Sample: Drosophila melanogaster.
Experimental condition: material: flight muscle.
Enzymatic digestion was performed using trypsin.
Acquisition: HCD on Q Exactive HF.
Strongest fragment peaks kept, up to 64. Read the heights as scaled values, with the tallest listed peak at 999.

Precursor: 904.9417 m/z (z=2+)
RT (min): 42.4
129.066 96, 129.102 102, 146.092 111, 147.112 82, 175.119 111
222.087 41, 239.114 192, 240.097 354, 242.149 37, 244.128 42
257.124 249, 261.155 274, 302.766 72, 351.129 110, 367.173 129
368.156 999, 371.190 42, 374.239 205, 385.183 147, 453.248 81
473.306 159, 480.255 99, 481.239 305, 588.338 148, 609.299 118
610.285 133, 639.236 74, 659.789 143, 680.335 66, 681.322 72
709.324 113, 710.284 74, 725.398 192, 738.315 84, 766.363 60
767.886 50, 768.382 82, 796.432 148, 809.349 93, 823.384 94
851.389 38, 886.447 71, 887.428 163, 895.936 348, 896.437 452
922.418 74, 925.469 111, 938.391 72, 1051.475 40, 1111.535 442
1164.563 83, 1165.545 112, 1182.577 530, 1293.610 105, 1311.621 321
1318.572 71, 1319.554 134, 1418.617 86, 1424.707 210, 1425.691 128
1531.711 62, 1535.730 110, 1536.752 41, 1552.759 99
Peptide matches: {"QQQLEAGEEAHDVLNK": 0.99}
PTMs: none
Elemental formula: C75H121N23O29
Theoretical neutral mass: 1807.8701 Da
Source protein: Large ribosomal subunit protein mL43 (mRpL43, Q9W1L1)
Location: 173-188
Organism: Drosophila melanogaster
Stretches of unproven order: G7-E8
Identified fragments: 368.156: b3-17, 1182.577: y11, 896.437: parent-17^2, 1111.535: y10, 240.097: b2-17, 895.936: parent-18^2, 1311.621: y12, 481.239: b4-17, 261.155: y2, 257.124: b2, 1424.707: y13, 374.239: y3, 239.114: b2-18, 725.398: y6, 473.306: y4, 588.338: y5, 796.432: y7, 385.183: b3, 659.789: b12-18^2, 1319.554: b12-17, 610.285: b5-17, 367.173: b3-18, 609.299: b5-18, 709.324: b13-18^2, 1165.545: y11-17, 925.469: y8, 1535.730: y14-17, 1293.610: y12-18, 129.102: y1-18, 480.255: b4-18, 1552.759: y14, 129.066: int(AG), 823.384: b15-17^2, 1418.617: b13-17, 1164.563: y11-18, 768.382: y14-18^2 isotope, 147.112: y1, 681.322: b6-17, 1318.572: b12-18, 680.335: b6-18, 1531.711: b14-17, 766.363: b14-17^2, 767.886: y14-18^2, 244.128: y2-17, 371.190: int(QLE), 242.149: int(QL)